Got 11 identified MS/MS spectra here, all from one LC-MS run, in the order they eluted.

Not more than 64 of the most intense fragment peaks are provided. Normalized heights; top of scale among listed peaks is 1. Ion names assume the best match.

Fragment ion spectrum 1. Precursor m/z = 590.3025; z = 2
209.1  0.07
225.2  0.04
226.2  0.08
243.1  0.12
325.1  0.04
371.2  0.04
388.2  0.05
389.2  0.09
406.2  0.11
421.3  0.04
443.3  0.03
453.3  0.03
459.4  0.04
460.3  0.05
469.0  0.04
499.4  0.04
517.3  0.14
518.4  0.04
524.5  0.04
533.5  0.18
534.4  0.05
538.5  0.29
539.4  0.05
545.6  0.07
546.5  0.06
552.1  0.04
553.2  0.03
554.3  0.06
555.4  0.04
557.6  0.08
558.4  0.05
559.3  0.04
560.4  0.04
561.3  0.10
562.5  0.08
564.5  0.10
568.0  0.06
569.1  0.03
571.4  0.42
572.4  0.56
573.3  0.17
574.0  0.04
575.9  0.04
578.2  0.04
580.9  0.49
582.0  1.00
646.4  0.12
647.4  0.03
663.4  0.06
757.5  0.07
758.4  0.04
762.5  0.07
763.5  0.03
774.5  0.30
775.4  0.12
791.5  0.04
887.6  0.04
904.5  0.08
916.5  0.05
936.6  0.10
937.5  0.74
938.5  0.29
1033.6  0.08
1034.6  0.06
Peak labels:
ion	m/z
y(7)	937.5
precursor-H2O^2	580.9
y(6)	774.5
y(7) isotope	938.5
y(8)^2	533.5
y(4)	517.3
y(5)	646.4
y(6) isotope	775.4
b(2)	243.1
b(3)	406.2
y(3) or b(3)-NH3	389.2
b(8)	1033.6
b(2)-NH3	226.2
b(7)	904.5
y(6)-NH3	757.5
b(5)	663.4
b(8) isotope	1034.6
b(3)-H2O	388.2
y(6)-NH3 isotope	758.4
y(3)-H2O	371.2
y(4) isotope	518.4
b(6)	791.5
y(4)-H2O	499.4
b(2)-H2O	225.2
y(5) isotope	647.4
Possible identities: {"NKYQEQIEK": "confident, 99%"}
Precursor mass error: -2.3 ppm
Species: Clostridioides difficile
Observed mass: 1178.590 Da

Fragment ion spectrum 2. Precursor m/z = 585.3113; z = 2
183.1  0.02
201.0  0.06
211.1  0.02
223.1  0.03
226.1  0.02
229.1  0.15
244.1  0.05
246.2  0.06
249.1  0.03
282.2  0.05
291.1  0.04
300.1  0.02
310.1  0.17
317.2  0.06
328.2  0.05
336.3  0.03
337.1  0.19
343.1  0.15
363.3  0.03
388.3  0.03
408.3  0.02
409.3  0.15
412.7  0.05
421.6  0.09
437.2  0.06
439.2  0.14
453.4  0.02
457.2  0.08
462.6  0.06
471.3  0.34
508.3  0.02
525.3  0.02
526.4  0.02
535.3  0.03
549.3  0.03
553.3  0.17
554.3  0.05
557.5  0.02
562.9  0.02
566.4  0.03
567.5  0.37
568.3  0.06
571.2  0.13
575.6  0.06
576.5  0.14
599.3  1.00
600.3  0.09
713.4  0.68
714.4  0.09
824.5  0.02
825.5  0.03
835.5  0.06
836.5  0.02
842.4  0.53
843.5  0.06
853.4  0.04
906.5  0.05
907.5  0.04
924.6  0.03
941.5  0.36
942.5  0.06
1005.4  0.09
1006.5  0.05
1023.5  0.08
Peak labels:
ion	m/z
y(6)	599.3
y(7)	713.4
y(8)	842.4
y(9)	941.5
y(9)^2	471.3
b(5)-H2O	553.3
b(3)-H2O	310.1
b(2)	229.1
precursor-H2O^2	576.5
b(4)-H2O	439.2
b(5)	571.2
y(6) isotope	600.3
y(7) isotope	714.4
b(10)-H2O	1005.4
y(8)^2	421.6
b(10)	1023.5
b(4)	457.2
b(8)-H2O	835.5
y(8) isotope	843.5
y(3)	317.2
y(9) isotope	942.5
y(2)	246.2
a(2)	201.0
b(9)-H2O	906.5
b(3)	328.2
b(8)	853.4
y(4)	388.3
y(8)-H2O	824.5
b(2)-H2O	211.1
Possible identities: {"EVVENPNAAVK": "confident, 99%"}
Precursor mass error: -0.6 ppm
Species: Clostridioides difficile
Observed mass: 1168.608 Da

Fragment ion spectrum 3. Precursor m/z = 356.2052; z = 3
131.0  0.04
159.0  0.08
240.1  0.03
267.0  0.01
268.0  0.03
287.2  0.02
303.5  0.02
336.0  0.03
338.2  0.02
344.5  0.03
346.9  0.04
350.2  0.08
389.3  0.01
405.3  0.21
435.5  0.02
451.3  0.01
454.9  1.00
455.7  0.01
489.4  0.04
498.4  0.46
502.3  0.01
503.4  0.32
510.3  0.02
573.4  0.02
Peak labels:
ion	m/z
y(8)^2	454.9
y(9)^2	498.4
y(7)^2	405.3
b(2)	159.0
a(2)	131.0
y(9)-H2O^2	489.4
b(3)-H2O	240.1
y(5)	573.4
Possible identities: {"ASVVHALNQK": "confident, 99%"}
Precursor mass error: +0.6 ppm
Species: Clostridioides difficile
Observed mass: 1065.594 Da

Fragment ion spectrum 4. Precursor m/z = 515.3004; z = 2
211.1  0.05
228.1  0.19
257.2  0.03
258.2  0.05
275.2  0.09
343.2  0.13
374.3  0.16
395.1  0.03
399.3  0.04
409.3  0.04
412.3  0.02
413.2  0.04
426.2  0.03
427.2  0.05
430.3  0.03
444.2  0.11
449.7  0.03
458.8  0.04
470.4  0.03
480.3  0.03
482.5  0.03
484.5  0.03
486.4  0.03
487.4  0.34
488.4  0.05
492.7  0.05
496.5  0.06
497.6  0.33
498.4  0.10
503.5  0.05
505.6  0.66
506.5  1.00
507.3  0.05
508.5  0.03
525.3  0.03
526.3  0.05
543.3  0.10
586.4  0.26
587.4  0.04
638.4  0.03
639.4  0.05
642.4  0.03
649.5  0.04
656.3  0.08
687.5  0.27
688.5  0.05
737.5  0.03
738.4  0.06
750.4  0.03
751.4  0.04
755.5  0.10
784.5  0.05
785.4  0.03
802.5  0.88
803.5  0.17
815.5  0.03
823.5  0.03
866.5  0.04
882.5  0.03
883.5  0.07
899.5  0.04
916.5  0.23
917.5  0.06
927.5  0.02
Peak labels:
ion	m/z
precursor-H2O^2	506.5
y(7)	802.5
y(4)	487.4
y(6)	687.5
y(5)	586.4
y(8)	916.5
b(2)	228.1
y(7) isotope	803.5
y(3)	374.3
b(3)	343.2
b(4)	444.2
b(7)	755.5
b(5)	543.3
y(2)	275.2
b(6)	656.3
b(8)	883.5
b(7)-NH3	738.4
y(8) isotope	917.5
b(4)-NH3	427.2
y(2)-NH3	258.2
y(4) isotope	488.4
b(6)-NH3	639.4
y(6) isotope	688.5
y(7)-H2O	784.5
b(2)-NH3	211.1
b(5)-NH3	526.3
y(8)^2	458.8
y(5) isotope	587.4
y(8)-NH3	899.5
b(8)-NH3	866.5
b(6)-H2O	638.4
y(2)-H2O	257.2
b(7)-H2O	737.5
b(5)-H2O	525.3
b(4)-H2O	426.2
Possible identities: {"INDTVLVQK": "confident, 99%"}
Precursor mass error: -0.4 ppm
Species: Clostridioides difficile
Observed mass: 1028.586 Da

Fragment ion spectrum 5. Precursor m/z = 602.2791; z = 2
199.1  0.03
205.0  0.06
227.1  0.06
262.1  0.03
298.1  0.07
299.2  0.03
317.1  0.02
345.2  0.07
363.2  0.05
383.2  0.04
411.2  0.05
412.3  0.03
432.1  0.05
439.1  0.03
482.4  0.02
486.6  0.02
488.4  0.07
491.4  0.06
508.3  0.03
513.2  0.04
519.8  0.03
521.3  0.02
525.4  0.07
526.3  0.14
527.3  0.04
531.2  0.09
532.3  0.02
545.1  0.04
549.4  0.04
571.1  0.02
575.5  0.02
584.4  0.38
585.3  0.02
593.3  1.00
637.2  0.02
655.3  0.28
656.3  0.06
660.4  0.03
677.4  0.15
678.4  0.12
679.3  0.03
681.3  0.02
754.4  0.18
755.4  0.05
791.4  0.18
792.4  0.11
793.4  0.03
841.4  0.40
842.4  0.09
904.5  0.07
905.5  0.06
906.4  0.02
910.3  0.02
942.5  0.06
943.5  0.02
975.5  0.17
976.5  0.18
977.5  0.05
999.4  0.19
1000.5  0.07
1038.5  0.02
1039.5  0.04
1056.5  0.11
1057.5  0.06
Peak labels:
ion	m/z
precursor-H2O^2	593.3
y(7)	841.4
y(5)	655.3
y(9)	999.4
y(6)	754.4
y(4)	526.3
b(7)	678.4
y(10)	1056.5
y(7) isotope	842.4
b(6)-H2O	531.2
b(4)-H2O	345.2
y(9) isotope	1000.5
y(8)	942.5
b(10)	1057.5
y(5) isotope	656.3
b(4)	363.2
y(6) isotope	755.4
y(4) isotope	527.3
b(6)	549.4
y(3)	439.1
b(7)-H2O	660.4
y(4)-H2O	508.3
b(7) isotope	679.3
b(3)	262.1
a(6)	521.3
y(8) isotope	943.5
y(5)-H2O	637.2
y(10)-H2O	1038.5
Possible identities: {"FGGTSVESYEK": "confident, 99%"}
Precursor mass error: -1.6 ppm
Species: Clostridioides difficile
Observed mass: 1202.544 Da

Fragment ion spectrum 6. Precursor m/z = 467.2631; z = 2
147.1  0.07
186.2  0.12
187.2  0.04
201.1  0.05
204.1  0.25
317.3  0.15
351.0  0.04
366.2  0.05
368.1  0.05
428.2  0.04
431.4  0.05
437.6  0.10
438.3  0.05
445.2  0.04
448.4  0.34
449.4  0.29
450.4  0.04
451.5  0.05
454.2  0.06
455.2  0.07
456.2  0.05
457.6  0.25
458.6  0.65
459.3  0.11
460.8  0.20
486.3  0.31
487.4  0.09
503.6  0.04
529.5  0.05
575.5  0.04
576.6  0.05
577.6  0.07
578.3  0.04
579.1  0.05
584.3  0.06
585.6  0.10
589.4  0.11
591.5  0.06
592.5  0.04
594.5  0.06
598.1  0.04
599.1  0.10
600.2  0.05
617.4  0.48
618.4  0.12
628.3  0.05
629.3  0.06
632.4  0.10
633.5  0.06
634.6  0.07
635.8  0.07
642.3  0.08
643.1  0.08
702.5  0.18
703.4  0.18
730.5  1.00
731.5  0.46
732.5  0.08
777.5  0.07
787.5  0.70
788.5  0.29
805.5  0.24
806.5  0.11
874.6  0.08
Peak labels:
ion	m/z
b(6)	730.5
b(7)	787.5
precursor-H2O^2	458.6
b(5)	617.4
b(6) isotope	731.5
y(4)	448.4
b(4)	486.3
b(7) isotope	788.5
y(2)	204.1
a(6)	702.5
y(3)	317.3
b(5) isotope	618.4
y(2)-H2O	186.2
a(5)	589.4
b(4) isotope	487.4
y(1)	147.1
y(7)	777.5
Possible identities: {"RLSEMLGK": "confident, 99%"}
Precursor mass error: +0.3 ppm
Species: Clostridioides difficile
Observed mass: 932.512 Da

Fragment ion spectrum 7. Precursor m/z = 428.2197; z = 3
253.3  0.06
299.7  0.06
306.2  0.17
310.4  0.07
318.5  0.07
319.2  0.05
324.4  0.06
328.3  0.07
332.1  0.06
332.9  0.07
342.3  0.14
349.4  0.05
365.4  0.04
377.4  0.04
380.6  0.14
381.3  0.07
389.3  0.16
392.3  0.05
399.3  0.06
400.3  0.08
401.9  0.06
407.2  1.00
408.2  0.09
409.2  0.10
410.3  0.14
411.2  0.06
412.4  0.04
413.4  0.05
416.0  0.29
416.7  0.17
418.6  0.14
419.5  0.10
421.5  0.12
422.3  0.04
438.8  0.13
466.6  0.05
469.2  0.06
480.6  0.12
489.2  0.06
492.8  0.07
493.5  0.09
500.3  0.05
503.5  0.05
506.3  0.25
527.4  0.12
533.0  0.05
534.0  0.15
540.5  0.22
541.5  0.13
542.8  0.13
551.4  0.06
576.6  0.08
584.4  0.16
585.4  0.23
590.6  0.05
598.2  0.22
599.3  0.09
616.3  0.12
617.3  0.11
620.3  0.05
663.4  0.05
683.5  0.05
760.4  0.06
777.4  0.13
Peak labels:
ion	m/z
y(3)	407.2
y(4)	506.3
y(9)^2	585.4
y(2)	306.2
b(6)^2	389.3
b(6)	777.4
b(7)^2	438.8
y(3) isotope	408.2
y(6)^2	392.3
y(5)	620.3
b(4)	500.3
b(5)	663.4
Possible identities: {"IKEEYNVTMR": "confident, 99%"}
Precursor mass error: -1.1 ppm
Species: Clostridioides difficile
Observed mass: 1281.637 Da

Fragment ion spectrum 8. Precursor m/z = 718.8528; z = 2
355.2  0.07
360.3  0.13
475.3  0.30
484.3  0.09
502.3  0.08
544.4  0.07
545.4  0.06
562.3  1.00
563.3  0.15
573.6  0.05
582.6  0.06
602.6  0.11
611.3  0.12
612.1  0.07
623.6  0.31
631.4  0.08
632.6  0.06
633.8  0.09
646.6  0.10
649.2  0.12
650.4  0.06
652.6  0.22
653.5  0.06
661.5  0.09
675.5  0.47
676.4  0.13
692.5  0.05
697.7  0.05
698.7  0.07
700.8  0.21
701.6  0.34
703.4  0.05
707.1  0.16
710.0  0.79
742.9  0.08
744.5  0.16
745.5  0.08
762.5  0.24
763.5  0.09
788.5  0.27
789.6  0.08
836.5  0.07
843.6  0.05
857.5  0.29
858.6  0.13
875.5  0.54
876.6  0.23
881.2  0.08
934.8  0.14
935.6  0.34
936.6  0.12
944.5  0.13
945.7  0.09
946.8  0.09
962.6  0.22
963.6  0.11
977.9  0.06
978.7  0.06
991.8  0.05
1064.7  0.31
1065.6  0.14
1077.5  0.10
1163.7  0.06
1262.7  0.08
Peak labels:
ion	m/z
y(5)	562.3
precursor-H2O^2	710.0
b(8)	875.5
y(6)	675.5
y(8)	935.6
y(9)	1064.7
y(4)	475.3
b(8)-H2O	857.5
y(7)	788.5
b(7)	762.5
b(8) isotope	876.6
b(9)	962.6
y(12)-H2O^2	652.6
b(7)-H2O	744.5
y(5) isotope	563.3
y(9) isotope	1065.6
b(8)-H2O isotope	858.6
y(3)	360.3
b(9)-H2O	944.5
y(6) isotope	676.4
y(8) isotope	936.6
b(9) isotope	963.6
b(10)	1077.5
y(12)^2	661.5
b(5)-H2O	484.3
b(7) isotope	763.5
b(5)	502.3
b(7)-H2O isotope	745.5
y(7) isotope	789.6
b(6)-H2O	631.4
b(12)	1262.7
b(4)-H2O	355.2
y(5)-H2O	544.4
y(10)	1163.7
y(10)^2	582.6
y(10)-H2O^2	573.6
Possible identities: {"DGTVEFLLSDGQR": "confident, 99%"}
Precursor mass error: -2.3 ppm
Species: Clostridioides difficile
Observed mass: 1435.691 Da

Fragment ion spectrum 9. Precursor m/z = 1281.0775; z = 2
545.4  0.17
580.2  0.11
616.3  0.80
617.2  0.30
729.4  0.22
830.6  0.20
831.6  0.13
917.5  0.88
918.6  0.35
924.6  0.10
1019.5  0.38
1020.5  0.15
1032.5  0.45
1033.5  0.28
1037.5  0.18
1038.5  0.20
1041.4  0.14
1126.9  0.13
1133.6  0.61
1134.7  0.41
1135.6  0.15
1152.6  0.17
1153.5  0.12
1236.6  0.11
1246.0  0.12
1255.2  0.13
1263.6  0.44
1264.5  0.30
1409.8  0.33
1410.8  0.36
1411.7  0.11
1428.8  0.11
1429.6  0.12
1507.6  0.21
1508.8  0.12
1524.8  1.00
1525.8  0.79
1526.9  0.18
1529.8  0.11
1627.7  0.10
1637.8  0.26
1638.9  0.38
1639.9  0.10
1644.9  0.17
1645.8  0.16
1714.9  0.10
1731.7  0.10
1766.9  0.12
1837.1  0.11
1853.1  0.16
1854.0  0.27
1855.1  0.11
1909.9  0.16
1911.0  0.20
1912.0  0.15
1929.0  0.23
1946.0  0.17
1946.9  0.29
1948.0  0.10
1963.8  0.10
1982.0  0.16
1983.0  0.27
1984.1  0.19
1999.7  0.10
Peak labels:
ion	m/z
y(13)	1524.8
y(8)	917.5
y(5)	616.3
y(13) isotope	1525.8
y(10)	1133.6
y(9)	1032.5
b(11)-H2O	1263.6
y(10) isotope	1134.7
b(9)-H2O	1019.5
y(8) isotope	918.6
y(12)	1409.8
b(11)-H2O isotope	1264.5
y(5) isotope	617.2
y(9) isotope	1033.5
y(14)	1637.8
b(17)-NH3	1929.0
y(6)	729.4
y(7)	830.6
b(9)	1037.5
y(4)	545.4
b(17)	1946.0
b(10)	1152.6
y(17)	1982.0
y(7) isotope	831.6
b(10) isotope	1153.5
b(5)	580.2
b(13)	1529.8
b(15)	1731.7
b(14)-NH3	1627.7
Possible identities: {"EYGMVESQIDEFTDSTIANQQR": "confident, 98%"}
Precursor mass error: +0.7 ppm
Species: Clostridioides difficile
Observed mass: 2560.140 Da

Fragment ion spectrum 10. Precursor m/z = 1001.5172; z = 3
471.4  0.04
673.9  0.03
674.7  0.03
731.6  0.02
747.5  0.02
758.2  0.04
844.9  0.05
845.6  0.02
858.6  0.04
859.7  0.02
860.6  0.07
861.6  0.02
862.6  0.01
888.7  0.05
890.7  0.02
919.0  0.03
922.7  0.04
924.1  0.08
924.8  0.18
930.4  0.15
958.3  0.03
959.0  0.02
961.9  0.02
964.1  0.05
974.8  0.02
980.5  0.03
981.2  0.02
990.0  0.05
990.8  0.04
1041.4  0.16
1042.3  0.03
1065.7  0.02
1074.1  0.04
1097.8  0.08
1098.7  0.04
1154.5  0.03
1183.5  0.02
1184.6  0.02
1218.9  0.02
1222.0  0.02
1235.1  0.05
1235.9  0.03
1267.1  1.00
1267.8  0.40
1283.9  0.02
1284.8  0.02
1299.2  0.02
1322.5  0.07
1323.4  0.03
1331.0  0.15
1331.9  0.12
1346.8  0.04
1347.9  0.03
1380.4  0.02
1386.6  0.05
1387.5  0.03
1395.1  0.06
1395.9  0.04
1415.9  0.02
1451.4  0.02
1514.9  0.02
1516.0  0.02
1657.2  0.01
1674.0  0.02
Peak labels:
ion	m/z
y(23)^2	1267.1
b(12)-NH3	1267.8
y(19)^2	1041.4
y(24)^2	1331.0
y(25)^3	930.4
y(20)^2	1097.8
y(17)^2	924.1
y(7)	860.6
y(23)^3	844.9
y(16)^2	888.7
y(13)^2	758.2
y(11)	1346.8
b(8)	922.7
b(4)	471.4
y(11)^2	673.9
y(11) isotope	1347.9
y(7) isotope	861.6
Possible identities: {"LTQQPQIISFAGGM(+15.99)PAPELFPVEEMKK": "fairly confident, 90%"}
Precursor mass error: +0.2 ppm
Species: Clostridioides difficile
Observed mass: 3001.530 Da

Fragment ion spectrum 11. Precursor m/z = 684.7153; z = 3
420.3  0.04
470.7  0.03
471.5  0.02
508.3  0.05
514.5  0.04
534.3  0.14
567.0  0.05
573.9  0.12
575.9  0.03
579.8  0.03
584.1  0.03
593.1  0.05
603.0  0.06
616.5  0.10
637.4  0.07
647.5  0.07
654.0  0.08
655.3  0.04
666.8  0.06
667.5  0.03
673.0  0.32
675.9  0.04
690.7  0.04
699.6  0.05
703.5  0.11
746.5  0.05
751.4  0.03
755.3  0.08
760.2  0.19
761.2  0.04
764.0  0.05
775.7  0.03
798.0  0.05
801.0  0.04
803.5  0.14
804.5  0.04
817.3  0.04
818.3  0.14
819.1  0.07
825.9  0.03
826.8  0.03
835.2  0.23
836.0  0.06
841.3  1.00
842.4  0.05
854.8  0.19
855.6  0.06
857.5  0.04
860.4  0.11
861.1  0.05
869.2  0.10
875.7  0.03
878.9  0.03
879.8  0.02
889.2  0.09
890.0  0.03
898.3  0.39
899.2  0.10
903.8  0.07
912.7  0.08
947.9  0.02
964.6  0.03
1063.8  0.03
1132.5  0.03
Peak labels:
ion	m/z
b(15)^2	760.2
y(8)	803.5
y(5)	534.3
b(14)^2	703.5
y(17)^2	869.2
b(12)-H2O^2	616.5
b(18)^2	889.2
y(18)^2	912.7
b(6)-H2O	637.4
y(6)	647.5
y(14)^2	699.6
y(7)	746.5
y(15)^2	764.0
b(6)	655.3
y(8) isotope	804.5
y(4)	420.3
b(9)	964.6
b(10)	1063.8
Possible identities: {"EVSPLEPLVVSVGVLNSGTR": "confident, 99%"}
Precursor mass error: -1.1 ppm
Species: Clostridioides difficile
Observed mass: 2051.124 Da

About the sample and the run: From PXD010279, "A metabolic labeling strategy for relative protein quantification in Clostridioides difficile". The sample was obtained from Clostridioides difficile 630. Recorded for this sample: strain: 630Δerm; material: cells; extract: cytosolic protein fraction; medium: brain heart infusion (BHI) complex medium; time: late exponential phase; internal standard: 15N-labelled cells grown on 15N-CDCM. The protein sample was treated with trypsin for digestion. Precursors were fragmented using CID; instrument: LTQ Orbitrap Velos. Fragments were measured at unit resolution, so match them within 0.5 m/z.